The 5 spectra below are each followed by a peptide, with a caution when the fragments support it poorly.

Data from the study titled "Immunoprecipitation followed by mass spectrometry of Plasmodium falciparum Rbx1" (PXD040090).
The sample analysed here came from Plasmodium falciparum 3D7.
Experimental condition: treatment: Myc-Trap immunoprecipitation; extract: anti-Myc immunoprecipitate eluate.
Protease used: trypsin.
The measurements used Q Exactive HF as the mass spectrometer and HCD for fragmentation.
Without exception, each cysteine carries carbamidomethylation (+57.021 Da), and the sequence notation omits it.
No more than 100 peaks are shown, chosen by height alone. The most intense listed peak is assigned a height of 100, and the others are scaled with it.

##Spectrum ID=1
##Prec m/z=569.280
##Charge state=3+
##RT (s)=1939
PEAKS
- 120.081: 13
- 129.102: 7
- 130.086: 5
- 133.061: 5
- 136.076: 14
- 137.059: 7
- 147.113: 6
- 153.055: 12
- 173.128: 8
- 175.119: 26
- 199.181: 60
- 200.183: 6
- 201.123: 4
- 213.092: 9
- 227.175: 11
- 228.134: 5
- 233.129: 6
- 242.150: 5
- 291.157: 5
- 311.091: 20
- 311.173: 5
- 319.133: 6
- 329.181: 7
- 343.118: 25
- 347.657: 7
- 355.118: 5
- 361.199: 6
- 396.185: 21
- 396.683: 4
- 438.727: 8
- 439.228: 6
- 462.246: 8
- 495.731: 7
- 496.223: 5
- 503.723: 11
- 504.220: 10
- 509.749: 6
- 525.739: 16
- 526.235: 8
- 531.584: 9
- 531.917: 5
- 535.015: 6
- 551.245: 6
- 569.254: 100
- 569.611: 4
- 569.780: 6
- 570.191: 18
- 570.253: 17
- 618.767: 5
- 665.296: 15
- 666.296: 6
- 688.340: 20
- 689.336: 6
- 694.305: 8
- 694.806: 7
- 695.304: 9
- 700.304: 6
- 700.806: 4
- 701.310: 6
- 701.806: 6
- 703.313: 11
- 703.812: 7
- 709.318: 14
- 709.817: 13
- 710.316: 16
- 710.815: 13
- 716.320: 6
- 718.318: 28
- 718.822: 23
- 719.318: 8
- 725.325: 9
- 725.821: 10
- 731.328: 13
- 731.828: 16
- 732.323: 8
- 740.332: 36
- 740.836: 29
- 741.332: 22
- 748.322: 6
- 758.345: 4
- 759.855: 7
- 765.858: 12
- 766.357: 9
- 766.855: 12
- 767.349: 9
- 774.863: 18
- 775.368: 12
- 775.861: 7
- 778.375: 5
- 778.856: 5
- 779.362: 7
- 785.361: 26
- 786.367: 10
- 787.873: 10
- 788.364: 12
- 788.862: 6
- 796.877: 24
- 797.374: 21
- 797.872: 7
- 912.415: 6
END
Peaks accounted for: [(175.119, "y1"), (361.199, "y2"), (462.246, "y3"), (688.340, "y5"), (618.767, "y10²⁺"), (740.332, "y13²⁺"), (796.877, "y14²⁺"), (531.584, "y14³⁺"), (227.175, "b2"), (694.305, "b7"), (785.361, "y6-NH3"), (703.313, "y12-NH3²⁺"), (731.328, "y13-H2O²⁺"), (787.873, "y14-H2O²⁺"), (788.364, "y14-NH3²⁺"), (199.181, "a2"), (200.183, "a2 isotope"), (531.917, "y14³⁺ isotope"), (703.812, "y12-NH3²⁺ isotope"), (731.828, "y13-H2O²⁺ isotope"), (732.323, "y13-H2O²⁺ 2nd isotope"), (740.836, "y13²⁺ isotope"), (741.332, "y13²⁺ 2nd isotope"), (786.367, "y6-NH3 isotope"), (788.862, "y14-NH3²⁺ isotope"), (797.374, "y14²⁺ isotope"), (797.872, "y14²⁺ 2nd isotope")]
Likeliest peptide: ILGSVGEPINPETWR plus a calcium ion in place of two protons (+37.947 Da), site not determined, probability 90%
Protein's organism: Plasmodium falciparum

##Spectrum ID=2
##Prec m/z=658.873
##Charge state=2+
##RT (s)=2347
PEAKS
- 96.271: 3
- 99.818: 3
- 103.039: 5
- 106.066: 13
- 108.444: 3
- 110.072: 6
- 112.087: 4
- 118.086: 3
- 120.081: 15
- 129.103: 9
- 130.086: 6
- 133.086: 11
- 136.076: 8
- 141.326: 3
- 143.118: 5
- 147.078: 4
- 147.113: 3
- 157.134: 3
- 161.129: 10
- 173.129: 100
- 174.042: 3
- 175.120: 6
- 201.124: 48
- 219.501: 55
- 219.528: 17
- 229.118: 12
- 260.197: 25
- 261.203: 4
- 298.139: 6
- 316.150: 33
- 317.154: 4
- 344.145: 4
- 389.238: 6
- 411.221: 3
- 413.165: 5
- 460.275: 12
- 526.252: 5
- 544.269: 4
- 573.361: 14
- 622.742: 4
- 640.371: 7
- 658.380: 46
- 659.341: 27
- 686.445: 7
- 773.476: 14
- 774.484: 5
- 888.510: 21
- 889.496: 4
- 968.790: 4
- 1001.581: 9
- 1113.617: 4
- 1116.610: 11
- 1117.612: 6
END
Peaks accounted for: [(147.113, "y1"), (389.238, "y3"), (460.275, "y4"), (573.361, "y5"), (686.445, "y6"), (773.476, "y7"), (888.510, "y8"), (1001.581, "y9"), (1116.610, "y10"), (201.124, "b2"), (316.150, "b3"), (544.269, "b5"), (129.103, "y1-H2O"), (130.086, "y1-NH3"), (298.139, "b3-H2O"), (411.221, "b4-H2O"), (526.252, "b5-H2O"), (173.129, "a2"), (229.118, "internal LD"), (344.145, "internal DLD"), (317.154, "b3 isotope"), (774.484, "y7 isotope"), (1117.612, "y10 isotope")]
Likeliest peptide: SLDLDSIIAE(me)VK, probability 40%; alternatively SLDLDSIIAEVK(me), probability 20%
Positional isomers that this scan does not fully resolve.

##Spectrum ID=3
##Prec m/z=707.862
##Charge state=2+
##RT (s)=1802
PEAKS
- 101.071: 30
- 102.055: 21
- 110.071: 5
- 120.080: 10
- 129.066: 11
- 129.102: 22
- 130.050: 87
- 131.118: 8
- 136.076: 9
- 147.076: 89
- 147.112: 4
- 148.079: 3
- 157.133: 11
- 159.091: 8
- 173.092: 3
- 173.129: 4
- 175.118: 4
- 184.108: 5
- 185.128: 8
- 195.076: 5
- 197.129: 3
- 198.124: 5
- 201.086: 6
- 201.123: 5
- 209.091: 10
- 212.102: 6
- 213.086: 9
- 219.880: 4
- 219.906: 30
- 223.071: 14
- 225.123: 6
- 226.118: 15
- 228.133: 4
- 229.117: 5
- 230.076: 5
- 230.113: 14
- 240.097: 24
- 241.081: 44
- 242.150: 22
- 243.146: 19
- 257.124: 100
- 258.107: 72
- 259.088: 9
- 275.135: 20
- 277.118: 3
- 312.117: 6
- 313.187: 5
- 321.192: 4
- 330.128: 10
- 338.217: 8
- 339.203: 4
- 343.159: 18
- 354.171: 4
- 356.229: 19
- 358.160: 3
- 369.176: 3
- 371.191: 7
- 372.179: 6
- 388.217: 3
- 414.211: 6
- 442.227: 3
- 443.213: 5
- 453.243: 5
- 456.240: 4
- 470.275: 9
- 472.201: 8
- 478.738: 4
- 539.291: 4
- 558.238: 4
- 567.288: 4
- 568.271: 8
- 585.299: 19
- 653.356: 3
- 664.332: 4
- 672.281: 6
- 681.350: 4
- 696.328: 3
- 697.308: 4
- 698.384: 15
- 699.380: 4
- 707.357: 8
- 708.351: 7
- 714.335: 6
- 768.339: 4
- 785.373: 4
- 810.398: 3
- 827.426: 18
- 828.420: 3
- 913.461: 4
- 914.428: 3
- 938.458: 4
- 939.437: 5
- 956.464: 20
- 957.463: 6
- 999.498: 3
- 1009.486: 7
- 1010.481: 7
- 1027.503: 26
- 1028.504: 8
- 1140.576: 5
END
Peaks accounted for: [(147.076, "y1"), (275.135, "y2"), (388.217, "y3"), (243.146, "b2"), (356.229, "b3"), (470.275, "b4"), (585.299, "b5"), (698.384, "b6"), (827.426, "b7"), (414.211, "b7²⁺"), (956.464, "b8"), (478.738, "b8²⁺"), (1027.503, "b9"), (1140.576, "b10"), (129.066, "y1-H2O"), (130.050, "y1-NH3"), (257.124, "y2-H2O"), (258.107, "y2-NH3"), (371.191, "y3-NH3"), (442.227, "y4-NH3"), (226.118, "b2-NH3"), (338.217, "b3-H2O"), (339.203, "b3-NH3"), (453.243, "b4-NH3"), (567.288, "b5-H2O"), (568.271, "b5-NH3"), (681.350, "b6-NH3"), (810.398, "b7-NH3"), (938.458, "b8-H2O"), (939.437, "b8-NH3"), (1009.486, "b9-H2O"), (157.133, "internal AL-CO"), (173.092, "internal EA-CO"), (185.128, "internal AL"), (201.086, "internal EA"), (201.123, "internal DL-CO"), (228.133, "internal LN"), (229.117, "internal DL"), (230.076, "internal ND"), (242.150, "internal LQ"), (312.117, "internal EEA-H2O"), (313.187, "internal ALQ"), (330.128, "internal EEA"), (343.159, "internal LND"), (358.160, "internal DLE"), (372.179, "internal LEE"), (443.213, "internal LEEA"), (472.201, "internal NDLE"), (101.071, "imm(Q)"), (102.055, "imm(E)"), (148.079, "y1 isotope"), (957.463, "b8 isotope"), (1010.481, "b9-H2O isotope"), (1028.504, "b9 isotope")]
Likeliest peptide: NKLNDLEEALQQ, probability 99%
Protein's organism: Homo sapiens

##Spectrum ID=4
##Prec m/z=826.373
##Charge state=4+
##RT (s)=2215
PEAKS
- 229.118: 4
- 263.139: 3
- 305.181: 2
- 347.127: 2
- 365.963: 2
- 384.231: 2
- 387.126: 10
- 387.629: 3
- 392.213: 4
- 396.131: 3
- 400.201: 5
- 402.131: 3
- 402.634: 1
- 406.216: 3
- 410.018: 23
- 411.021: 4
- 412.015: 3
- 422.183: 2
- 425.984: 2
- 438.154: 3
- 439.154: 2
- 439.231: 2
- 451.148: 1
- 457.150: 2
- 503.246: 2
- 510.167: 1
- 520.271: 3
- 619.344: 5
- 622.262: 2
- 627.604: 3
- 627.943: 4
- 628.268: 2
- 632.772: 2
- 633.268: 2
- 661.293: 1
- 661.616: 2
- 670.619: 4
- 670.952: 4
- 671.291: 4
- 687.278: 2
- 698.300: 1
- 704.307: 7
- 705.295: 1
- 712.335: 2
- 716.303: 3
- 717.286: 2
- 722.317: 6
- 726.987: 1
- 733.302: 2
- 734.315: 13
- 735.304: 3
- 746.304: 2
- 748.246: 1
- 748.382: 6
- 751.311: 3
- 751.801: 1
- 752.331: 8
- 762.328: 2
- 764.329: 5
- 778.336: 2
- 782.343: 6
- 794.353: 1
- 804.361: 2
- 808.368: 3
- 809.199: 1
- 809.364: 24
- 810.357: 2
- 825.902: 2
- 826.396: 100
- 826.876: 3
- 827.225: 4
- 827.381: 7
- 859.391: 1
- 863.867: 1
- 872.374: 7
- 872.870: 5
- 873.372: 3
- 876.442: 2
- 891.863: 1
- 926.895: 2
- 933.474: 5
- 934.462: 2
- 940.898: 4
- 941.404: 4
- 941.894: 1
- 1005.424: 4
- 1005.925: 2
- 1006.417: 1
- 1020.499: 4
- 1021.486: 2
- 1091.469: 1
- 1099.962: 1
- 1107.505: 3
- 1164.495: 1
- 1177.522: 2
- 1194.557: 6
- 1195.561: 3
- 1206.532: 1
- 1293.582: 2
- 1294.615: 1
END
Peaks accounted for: none made
Likeliest peptide: no confident match

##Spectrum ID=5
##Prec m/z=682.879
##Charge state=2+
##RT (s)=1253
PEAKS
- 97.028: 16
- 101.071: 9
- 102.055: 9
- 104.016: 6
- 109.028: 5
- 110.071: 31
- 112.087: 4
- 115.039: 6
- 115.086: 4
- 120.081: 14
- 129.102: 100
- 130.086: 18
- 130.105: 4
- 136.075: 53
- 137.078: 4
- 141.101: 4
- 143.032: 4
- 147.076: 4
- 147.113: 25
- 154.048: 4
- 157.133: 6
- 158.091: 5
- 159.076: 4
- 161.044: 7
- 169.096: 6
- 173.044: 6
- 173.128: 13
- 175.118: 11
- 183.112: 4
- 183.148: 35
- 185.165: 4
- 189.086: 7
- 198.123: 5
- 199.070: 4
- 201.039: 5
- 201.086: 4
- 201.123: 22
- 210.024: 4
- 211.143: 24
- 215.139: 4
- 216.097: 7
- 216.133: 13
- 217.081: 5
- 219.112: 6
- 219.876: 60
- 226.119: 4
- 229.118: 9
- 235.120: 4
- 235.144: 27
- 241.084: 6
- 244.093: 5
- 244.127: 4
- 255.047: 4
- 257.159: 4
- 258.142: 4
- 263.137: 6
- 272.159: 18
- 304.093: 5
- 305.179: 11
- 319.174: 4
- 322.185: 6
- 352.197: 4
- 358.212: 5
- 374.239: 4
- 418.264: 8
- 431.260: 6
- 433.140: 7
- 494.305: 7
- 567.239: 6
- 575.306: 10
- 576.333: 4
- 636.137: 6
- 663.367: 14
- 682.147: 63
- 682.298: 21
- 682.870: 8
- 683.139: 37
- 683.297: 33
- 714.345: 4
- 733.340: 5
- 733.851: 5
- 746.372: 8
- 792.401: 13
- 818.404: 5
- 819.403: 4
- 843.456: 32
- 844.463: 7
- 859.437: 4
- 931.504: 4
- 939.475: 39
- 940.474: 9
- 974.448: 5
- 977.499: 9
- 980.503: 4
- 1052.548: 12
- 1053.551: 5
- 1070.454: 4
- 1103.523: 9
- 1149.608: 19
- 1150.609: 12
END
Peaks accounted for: [(147.113, "y1"), (305.179, "y3"), (418.264, "y4"), (576.333, "y6"), (663.367, "y7"), (792.401, "y8"), (939.475, "y9"), (1052.548, "y10"), (1149.608, "y11"), (575.306, "y11²⁺"), (216.133, "b2"), (129.102, "y1-H2O"), (130.086, "y1-NH3"), (198.123, "b2-H2O"), (682.870, "prec²⁺"), (272.159, "internal GTL"), (358.212, "internal PLF"), (102.055, "imm(E)"), (120.081, "imm(F)"), (130.105, "y1-H2O isotope"), (940.474, "y9 isotope"), (1053.551, "y10 isotope"), (1150.609, "y11 isotope")]
Likeliest peptide: SKPLFESGTLGTK, probability 99%
Protein's organism: Plasmodium falciparum